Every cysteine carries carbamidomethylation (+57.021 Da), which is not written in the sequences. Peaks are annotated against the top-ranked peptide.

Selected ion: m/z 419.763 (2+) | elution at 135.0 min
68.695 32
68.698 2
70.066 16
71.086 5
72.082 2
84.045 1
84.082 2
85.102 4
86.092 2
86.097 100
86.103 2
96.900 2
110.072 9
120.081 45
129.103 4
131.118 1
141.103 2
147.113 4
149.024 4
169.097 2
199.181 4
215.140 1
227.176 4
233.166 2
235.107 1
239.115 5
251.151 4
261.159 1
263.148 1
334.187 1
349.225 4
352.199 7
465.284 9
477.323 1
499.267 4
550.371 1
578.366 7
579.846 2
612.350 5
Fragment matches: 215.140 (y2 +PV); 352.199 (y3 +H); 465.284 (y4 +L); 612.350 (y5 +F); 227.176 (b2 +LI); 334.187 (y3-18); 199.181 (a2); 233.166 (internal-IF-28); 251.151 (internal-LH); 261.159 (internal-IF); 70.066 (immonium P); 72.082 (immonium V); 86.097 (immonium L/I); 110.072 (immonium H); 120.081 (immonium F)
Proposed peptide: LIFLHPV (highly likely, 90%)
Modifications: none; Chemical formula: C43H67N9O8; Theoretical neutral mass: 837.5113 Da; Share of listed intensity explained: 69%; Backbone bonds with an ion: 4 of 6; Species: Mus musculus; Precursor neutral mass: 837.511 Da; Order not shown by the fragments: P6-V7

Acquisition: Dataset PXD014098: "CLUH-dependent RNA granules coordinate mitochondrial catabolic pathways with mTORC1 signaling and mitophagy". The specimen is from Mus musculus. The sample: material: primary hepatocytes; genotype: liver-specific Cluh knockout. The proteins had been digested by trypsin. The peptide ions were fragmented by HCD; the mass spectrometer was Q Exactive.